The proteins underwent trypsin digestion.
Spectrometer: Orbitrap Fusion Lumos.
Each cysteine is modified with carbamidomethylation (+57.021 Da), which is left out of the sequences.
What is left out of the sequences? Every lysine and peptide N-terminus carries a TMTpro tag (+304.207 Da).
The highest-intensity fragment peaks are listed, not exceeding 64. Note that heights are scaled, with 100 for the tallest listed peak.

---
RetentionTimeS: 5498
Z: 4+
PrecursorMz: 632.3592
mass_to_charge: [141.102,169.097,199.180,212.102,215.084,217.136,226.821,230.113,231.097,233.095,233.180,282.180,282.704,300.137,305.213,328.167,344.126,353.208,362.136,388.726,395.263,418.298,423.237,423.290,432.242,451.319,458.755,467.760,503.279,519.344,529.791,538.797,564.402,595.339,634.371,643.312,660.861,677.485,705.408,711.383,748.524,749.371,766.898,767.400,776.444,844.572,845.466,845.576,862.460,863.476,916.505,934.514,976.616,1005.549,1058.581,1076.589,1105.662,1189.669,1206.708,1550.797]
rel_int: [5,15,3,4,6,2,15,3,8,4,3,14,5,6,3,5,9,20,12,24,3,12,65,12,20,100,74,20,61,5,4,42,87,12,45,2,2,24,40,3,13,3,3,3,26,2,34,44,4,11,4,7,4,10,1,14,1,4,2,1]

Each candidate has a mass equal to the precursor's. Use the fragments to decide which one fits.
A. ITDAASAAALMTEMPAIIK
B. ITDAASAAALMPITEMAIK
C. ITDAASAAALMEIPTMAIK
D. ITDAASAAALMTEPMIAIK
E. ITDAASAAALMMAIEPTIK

A, ITDAASAAALMTEMPAIIK. Matches among the b and y ions: 21 for A, 14 for B, 14 for C, 18 for D and 14 for E.

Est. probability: 99%
Matched peaks:
141.102 internal-PA-CO
169.097 internal-PA
212.102 internal-AAS-H2O
215.084 internal-MT-H2O
230.113 internal-AAS
231.097 internal-TE
233.095 internal-MT
282.180 internal-PAI
282.704 y(2)++
300.137 internal-MPA
305.213 tag ion
344.126 internal-MTE-H2O
362.136 internal-MTE
395.263 internal-PAII
418.298 b(1)
423.290 y(5)++
451.319 y(1)
519.344 b(2)
564.402 y(2)
595.339 y(8)-NH3++
634.371 b(3)
660.861 y(9)-NH3++
677.485 y(3)
705.408 b(4)
748.524 y(4)
776.444 b(5)
845.466 b(6)-H2O
845.576 y(5)
863.476 b(6)
916.505 b(7)-H2O
934.514 b(7)
976.616 y(6)
1005.549 b(8)
1058.581 b(9)-H2O
1076.589 b(9)
1105.662 y(7)
1189.669 b(10)
1206.708 y(8)
1550.797 b(13)